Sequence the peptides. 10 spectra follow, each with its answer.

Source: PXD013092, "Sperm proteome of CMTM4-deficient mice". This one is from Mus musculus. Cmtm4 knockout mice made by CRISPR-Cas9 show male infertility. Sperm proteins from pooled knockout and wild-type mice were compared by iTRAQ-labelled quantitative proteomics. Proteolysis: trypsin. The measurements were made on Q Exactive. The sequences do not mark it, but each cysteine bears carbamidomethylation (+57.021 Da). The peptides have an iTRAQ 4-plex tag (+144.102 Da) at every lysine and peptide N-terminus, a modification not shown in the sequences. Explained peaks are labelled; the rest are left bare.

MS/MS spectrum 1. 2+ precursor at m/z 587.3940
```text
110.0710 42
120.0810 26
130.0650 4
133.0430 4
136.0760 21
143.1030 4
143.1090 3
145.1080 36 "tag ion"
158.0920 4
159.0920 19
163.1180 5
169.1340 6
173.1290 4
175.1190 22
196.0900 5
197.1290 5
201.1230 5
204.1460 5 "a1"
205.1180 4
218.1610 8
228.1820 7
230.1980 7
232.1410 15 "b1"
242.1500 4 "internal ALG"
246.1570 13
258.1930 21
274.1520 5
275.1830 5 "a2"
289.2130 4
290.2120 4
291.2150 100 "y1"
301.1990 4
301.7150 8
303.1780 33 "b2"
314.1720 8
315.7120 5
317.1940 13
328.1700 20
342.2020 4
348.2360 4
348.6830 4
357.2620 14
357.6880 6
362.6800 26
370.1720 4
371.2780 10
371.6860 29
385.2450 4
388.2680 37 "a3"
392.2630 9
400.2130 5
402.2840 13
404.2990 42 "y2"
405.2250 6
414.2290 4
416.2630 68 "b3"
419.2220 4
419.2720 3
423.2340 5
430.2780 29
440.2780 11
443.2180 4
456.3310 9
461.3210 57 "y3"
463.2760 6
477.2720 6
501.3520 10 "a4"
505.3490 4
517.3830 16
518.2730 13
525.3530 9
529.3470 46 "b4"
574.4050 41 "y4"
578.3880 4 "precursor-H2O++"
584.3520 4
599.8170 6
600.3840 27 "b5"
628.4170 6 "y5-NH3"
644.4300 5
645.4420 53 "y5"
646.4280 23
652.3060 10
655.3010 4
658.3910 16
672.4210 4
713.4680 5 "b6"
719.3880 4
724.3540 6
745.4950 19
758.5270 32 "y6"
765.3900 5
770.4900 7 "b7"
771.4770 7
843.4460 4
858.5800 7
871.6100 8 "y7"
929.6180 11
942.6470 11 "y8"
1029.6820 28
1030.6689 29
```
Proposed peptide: SALLALGLK
Probability: 0.99
Other candidates: none close

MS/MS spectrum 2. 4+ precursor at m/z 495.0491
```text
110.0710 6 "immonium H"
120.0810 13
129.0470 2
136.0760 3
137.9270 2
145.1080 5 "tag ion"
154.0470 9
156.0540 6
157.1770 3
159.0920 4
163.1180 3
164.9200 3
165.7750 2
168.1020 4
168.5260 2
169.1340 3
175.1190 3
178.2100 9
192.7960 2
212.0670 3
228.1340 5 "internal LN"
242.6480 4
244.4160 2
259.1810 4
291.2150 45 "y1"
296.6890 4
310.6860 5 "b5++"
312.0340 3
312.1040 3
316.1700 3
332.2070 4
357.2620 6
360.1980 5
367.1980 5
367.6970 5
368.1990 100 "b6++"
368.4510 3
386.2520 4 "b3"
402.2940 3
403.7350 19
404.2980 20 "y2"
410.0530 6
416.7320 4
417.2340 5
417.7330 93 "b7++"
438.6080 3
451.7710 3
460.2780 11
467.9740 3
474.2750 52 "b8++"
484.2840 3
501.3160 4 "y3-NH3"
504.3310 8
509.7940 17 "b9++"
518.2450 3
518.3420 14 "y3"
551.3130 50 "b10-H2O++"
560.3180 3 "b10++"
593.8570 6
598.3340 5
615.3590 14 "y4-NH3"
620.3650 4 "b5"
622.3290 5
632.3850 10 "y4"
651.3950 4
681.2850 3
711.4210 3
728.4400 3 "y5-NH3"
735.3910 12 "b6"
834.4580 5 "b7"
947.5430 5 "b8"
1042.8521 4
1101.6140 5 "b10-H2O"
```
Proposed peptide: AIGPHDVLATLLNNLK
Probability: 0.99
Other candidates: none close

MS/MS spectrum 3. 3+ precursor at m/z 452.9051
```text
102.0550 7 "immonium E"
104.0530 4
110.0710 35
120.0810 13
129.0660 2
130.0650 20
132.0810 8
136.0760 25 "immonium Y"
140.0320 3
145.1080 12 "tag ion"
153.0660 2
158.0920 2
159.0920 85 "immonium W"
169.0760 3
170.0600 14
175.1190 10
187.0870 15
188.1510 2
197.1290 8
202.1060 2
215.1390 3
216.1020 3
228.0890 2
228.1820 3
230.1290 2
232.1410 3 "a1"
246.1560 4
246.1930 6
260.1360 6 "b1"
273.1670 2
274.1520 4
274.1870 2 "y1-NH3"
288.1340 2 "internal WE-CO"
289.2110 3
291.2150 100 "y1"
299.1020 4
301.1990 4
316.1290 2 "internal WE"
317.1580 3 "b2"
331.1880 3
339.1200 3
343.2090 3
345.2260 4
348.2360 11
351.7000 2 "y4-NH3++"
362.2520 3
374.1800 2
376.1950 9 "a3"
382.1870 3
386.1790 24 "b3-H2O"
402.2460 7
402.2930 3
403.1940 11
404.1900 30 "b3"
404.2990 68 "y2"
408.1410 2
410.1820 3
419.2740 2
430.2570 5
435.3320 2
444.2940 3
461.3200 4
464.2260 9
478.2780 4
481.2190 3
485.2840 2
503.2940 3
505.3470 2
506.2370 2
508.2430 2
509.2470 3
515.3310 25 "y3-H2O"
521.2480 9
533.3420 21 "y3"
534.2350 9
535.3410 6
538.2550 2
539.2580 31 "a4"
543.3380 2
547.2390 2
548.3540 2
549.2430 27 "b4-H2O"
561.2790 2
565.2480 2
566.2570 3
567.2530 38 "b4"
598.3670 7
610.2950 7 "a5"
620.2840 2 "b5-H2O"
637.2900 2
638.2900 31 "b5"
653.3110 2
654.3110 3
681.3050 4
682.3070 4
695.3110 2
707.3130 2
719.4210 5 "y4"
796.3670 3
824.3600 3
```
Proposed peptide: DGSYAWEIK
Probability: 0.99
Other candidates: none close

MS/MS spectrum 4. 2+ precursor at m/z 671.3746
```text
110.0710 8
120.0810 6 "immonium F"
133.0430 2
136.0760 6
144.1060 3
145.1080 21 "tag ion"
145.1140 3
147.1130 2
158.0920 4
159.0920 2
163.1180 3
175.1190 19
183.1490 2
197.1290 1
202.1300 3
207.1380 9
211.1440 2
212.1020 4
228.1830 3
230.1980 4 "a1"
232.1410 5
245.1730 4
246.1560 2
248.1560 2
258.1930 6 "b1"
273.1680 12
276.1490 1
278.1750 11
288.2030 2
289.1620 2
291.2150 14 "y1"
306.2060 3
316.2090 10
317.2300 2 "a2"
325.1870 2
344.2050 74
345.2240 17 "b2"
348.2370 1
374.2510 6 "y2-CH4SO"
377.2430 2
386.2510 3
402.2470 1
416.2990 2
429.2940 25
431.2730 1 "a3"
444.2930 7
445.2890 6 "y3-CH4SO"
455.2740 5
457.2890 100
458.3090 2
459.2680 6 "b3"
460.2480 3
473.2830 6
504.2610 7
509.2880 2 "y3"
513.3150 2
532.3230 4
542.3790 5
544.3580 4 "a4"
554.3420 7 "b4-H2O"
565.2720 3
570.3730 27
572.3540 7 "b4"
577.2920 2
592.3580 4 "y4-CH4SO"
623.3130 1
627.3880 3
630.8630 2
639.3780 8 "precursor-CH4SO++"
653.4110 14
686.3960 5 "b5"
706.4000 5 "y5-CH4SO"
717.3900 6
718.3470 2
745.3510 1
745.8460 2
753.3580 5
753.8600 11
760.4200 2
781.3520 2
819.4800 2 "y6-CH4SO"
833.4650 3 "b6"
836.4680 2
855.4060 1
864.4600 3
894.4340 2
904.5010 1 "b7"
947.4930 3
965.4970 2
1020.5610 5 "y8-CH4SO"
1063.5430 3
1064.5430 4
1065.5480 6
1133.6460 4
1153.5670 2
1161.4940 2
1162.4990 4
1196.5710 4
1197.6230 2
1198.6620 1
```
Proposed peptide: LSNLNFAM[Oxidation]K
Probability: 0.90
Other candidates: none close

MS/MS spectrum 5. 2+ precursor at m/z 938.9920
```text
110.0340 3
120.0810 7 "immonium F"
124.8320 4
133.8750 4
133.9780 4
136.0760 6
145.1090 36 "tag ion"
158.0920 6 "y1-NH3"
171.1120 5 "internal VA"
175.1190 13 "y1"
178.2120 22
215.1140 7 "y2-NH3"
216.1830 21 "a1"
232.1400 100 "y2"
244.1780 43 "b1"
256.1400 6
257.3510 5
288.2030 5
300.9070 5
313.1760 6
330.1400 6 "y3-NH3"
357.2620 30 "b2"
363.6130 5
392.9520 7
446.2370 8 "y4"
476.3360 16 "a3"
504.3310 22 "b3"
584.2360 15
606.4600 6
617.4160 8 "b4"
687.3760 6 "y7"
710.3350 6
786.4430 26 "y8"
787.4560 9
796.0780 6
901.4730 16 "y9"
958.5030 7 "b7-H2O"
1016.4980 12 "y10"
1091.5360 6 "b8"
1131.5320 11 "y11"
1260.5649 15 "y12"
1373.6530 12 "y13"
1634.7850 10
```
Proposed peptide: VIFLEDDDVAAVVDGR
Probability: 0.99
Other candidates: none close

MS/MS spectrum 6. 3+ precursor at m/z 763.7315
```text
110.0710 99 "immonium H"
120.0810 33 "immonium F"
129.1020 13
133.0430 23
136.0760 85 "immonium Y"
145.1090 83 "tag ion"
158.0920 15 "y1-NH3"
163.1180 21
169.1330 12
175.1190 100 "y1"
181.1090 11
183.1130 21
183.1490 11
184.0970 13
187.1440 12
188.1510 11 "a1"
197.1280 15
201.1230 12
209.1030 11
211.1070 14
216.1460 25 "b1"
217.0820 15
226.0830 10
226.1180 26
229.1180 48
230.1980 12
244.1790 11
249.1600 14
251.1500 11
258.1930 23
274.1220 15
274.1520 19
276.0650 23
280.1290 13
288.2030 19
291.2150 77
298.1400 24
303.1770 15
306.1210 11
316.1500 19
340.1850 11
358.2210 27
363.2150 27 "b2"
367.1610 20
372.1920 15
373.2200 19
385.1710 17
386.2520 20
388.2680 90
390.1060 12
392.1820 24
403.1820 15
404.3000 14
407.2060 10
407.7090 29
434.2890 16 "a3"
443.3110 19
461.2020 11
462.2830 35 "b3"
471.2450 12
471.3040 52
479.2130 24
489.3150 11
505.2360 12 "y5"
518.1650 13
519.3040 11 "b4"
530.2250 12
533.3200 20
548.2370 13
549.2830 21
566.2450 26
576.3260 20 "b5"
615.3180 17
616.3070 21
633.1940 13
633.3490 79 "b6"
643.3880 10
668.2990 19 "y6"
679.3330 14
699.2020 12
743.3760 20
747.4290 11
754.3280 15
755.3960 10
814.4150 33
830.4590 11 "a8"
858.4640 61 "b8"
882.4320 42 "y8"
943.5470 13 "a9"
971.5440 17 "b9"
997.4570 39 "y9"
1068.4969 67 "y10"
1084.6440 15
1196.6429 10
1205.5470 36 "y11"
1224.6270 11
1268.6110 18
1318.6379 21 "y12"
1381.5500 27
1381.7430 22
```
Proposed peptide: AFVGGGPQLLHADTIYSGADR
Probability: 0.99
Other candidates: none close

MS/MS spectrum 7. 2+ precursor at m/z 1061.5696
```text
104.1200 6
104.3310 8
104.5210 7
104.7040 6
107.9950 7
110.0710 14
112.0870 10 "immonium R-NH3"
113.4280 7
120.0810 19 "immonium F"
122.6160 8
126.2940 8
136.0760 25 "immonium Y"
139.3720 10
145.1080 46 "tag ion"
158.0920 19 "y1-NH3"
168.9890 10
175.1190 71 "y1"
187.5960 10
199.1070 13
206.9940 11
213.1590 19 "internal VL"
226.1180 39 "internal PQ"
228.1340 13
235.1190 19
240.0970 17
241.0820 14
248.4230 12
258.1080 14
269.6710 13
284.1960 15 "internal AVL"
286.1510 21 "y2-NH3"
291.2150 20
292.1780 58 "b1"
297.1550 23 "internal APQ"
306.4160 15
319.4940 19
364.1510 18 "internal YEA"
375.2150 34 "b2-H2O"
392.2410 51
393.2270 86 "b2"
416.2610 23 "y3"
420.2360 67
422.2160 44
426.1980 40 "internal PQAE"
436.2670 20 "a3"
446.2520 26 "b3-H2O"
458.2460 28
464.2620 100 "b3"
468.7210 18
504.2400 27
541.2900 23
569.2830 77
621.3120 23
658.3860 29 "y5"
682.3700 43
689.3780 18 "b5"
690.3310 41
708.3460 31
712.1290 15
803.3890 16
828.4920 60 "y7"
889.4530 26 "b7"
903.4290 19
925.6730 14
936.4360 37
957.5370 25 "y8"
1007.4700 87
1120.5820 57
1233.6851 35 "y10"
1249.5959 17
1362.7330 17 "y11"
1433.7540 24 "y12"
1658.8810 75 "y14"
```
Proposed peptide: FTAPQAELYEAVLEIQR
Probability: 0.99
Other candidates: none close

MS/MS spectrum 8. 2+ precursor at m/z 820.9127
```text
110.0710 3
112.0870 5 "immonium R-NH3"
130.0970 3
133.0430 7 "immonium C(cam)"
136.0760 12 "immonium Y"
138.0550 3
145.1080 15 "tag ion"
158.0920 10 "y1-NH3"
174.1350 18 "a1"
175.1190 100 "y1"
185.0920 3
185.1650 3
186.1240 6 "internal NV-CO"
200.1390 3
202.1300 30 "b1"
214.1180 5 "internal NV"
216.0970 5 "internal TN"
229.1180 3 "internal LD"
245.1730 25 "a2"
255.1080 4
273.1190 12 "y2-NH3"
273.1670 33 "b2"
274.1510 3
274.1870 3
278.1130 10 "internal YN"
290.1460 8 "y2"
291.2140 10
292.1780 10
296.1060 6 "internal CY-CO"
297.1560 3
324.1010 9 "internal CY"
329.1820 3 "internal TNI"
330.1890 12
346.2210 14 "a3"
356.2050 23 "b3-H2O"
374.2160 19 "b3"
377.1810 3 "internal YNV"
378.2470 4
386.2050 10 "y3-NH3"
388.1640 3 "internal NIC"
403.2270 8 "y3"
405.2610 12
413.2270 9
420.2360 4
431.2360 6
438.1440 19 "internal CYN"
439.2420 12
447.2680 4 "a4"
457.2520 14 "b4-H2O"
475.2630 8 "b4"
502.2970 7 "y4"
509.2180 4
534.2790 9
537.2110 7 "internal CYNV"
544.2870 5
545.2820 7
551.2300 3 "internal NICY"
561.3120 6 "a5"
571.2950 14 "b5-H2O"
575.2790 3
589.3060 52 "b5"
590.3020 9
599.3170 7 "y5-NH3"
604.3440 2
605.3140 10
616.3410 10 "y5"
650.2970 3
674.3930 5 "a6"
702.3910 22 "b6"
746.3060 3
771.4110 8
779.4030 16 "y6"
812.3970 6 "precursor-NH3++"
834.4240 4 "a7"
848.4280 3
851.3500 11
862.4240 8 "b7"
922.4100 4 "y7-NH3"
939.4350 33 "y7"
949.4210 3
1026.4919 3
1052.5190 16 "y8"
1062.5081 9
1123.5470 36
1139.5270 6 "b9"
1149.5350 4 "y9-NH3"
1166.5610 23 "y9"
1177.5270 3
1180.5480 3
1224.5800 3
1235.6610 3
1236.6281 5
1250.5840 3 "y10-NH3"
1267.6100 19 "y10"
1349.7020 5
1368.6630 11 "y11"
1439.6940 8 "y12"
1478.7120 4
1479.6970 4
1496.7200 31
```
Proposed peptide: GATTNICYNVLDR
Probability: 0.99
Other candidates: none close

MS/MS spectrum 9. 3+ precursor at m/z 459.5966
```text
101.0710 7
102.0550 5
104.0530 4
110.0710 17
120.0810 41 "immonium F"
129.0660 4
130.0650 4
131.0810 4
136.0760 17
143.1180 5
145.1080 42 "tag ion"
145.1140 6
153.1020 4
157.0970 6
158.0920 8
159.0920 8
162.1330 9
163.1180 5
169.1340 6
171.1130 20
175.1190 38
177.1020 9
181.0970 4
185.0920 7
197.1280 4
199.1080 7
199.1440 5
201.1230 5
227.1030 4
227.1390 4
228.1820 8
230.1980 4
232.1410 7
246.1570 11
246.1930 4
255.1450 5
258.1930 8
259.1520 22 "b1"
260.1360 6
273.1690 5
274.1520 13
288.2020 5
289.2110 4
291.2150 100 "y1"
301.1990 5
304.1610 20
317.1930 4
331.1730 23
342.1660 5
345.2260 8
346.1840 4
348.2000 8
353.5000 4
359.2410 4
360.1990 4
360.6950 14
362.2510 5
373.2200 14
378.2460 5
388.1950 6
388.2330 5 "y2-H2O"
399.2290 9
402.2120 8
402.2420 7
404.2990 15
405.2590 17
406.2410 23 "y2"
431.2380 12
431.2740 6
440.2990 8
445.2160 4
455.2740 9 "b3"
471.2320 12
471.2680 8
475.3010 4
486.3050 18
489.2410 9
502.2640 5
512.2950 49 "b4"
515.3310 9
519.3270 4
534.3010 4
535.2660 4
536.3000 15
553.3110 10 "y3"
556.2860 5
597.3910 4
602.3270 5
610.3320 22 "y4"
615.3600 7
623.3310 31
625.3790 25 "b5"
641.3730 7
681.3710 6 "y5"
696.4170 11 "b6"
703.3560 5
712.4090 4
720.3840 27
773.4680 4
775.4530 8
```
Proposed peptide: NPVGIAAGFDK
Probability: 0.99
Other candidates: none close

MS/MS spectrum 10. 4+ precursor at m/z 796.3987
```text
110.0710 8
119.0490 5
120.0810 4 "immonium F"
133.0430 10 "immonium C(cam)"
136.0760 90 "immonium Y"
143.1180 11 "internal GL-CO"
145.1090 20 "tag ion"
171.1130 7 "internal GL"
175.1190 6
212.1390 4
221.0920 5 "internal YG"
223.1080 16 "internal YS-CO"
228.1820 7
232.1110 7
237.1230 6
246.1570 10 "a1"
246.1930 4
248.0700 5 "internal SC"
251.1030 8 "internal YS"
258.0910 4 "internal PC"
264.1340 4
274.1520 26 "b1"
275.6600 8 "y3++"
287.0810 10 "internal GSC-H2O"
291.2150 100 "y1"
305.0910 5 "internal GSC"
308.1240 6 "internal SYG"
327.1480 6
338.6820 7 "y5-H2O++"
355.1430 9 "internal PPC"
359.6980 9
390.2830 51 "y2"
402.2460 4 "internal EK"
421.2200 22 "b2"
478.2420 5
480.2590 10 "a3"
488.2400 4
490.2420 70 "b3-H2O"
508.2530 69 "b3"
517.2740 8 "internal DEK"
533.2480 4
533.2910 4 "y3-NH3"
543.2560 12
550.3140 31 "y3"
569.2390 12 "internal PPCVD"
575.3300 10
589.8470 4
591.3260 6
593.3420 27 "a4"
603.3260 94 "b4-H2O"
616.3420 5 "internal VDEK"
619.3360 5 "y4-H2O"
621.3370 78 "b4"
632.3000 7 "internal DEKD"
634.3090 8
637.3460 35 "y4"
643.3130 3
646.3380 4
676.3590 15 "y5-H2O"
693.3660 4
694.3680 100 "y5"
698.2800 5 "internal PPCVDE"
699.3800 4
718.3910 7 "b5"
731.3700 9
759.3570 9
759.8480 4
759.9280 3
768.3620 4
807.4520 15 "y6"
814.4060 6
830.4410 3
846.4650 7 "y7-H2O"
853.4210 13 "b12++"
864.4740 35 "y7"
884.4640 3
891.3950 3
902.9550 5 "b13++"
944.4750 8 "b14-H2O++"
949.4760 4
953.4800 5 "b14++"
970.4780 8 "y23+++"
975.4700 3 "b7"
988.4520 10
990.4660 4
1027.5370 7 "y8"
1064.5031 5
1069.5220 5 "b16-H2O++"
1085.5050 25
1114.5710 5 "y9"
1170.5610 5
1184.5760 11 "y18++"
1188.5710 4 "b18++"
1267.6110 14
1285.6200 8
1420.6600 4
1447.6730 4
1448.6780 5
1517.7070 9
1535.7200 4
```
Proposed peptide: EFSLPPCVDEKDVTYSYGLGSCVK
Probability: 0.99
Other candidates: none close